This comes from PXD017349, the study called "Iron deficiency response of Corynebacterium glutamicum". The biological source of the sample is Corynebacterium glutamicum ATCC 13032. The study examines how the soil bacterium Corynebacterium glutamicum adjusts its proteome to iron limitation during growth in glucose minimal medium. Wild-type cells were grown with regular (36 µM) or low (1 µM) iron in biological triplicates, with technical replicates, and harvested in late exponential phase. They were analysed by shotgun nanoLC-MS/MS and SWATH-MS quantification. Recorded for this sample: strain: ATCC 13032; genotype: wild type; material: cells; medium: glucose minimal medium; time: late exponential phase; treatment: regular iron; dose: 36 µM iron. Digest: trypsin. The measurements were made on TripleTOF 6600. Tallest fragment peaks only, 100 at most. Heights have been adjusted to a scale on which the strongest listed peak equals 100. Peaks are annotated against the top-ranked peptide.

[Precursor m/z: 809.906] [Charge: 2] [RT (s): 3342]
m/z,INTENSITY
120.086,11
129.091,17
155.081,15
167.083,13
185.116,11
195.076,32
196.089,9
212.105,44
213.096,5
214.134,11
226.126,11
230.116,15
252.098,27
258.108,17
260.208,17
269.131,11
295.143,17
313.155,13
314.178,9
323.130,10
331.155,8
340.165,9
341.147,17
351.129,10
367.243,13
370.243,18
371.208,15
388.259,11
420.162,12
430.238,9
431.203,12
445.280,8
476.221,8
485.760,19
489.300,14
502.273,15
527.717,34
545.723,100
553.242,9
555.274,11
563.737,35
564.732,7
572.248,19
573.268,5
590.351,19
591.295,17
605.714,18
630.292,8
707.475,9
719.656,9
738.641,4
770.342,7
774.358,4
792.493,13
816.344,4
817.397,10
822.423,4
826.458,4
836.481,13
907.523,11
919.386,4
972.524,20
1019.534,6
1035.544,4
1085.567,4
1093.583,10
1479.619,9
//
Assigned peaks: 212.105 b2; 195.076 b2-NH3; 252.098 b3-NH3; 590.351 y5; 370.243 y3-H2O; 341.147 internal PGAD; 258.108 internal ADA; 489.300 y4; 836.481 y7; 907.523 y8; 388.259 y3; 323.130 b4-NH3; 1093.583 y10; 340.165 b4; 1019.534 y9-NH3
Top hit: NPGADAGEAFVTTQLK [firm]
Mods: none | Chemical formula: C70H111N19O25 | Monoisotopic mass: 1617.7999 Da | Protein match: Pyruvate dehydrogenase E1 component (aceE, Q8NNF6) | Position in protein: 808-823 | Taxon: Corynebacterium glutamicum | Precursor neutral mass: 1617.797 Da | Order not shown by the fragments: N1-P2, G3-A4, D5-A6, G7-E8, F10-V11, Q14-K16